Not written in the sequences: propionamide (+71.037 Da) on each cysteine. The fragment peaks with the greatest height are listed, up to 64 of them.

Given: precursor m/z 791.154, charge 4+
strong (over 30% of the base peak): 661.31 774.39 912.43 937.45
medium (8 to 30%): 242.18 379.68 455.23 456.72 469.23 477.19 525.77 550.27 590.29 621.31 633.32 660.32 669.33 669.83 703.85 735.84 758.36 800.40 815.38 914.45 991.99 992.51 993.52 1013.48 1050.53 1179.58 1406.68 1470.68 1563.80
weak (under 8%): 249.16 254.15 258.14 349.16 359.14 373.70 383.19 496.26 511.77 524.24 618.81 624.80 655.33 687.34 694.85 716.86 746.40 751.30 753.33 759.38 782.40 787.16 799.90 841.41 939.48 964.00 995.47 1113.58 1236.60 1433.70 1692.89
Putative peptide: ALSDHHIYLEGTLLKPNM(ox)VTPGHACTQK
Confidence: 0.99
Mods: oxidation on M18 | Monoisotopic mass: 3160.5798 Da | Backbone bonds with an ion: 16 of 27 | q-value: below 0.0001 | Protein: Fructose-bisphosphate aldolase A (ALDOA, P04075) | Residues: 216-243 | Observed mass: 3160.587 Da | Order not shown by the fragments: A1-H5, P16-V19, C25-K28
Interpreted peaks: 242.18 = int. LK | 254.15 = b3-H2O | 258.14 = y2-NH3 | 359.14 = int. PNM(ox) | 379.68 = y6²⁺ | 456.72 = y8²⁺ | 469.23 = b8²⁺ | 477.19 = int. SDHH | 524.24 = b5 | 525.77 = b9²⁺ | 550.27 = y4 | 590.29 = b10²⁺ | 618.81 = b11²⁺ | 621.31 = y5 | 660.32 = b12-H2O²⁺ | 661.31 = b6 | 669.33 = b12²⁺ | 669.83 = b12²⁺ M+1 | 716.86 = b13-H2O²⁺ | 735.84 = y13²⁺ | 758.36 = y6 | 774.39 = b7 | 782.40 = b14²⁺ | 799.90 = y14²⁺ | 815.38 = y7 | 912.43 = y8 | 937.45 = b8 | 991.99 = y18²⁺ | 995.47 = y9-H2O | 1013.48 = y9 | 1050.53 = b9 | 1179.58 = b10 | 1236.60 = b11 | 1406.68 = y13-CH4SO | 1470.68 = y13 | 1563.80 = b14

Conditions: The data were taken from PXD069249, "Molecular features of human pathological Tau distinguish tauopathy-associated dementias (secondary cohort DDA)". In terms of species, the sample is from Homo sapiens. The sample: material: brain tissue, Brodmann area 39; extract: sarkosyl-insoluble fraction; clinical group: corticobasal degeneration. Peptides were produced with trypsin as the protease. Setup: Q Exactive HF, HCD.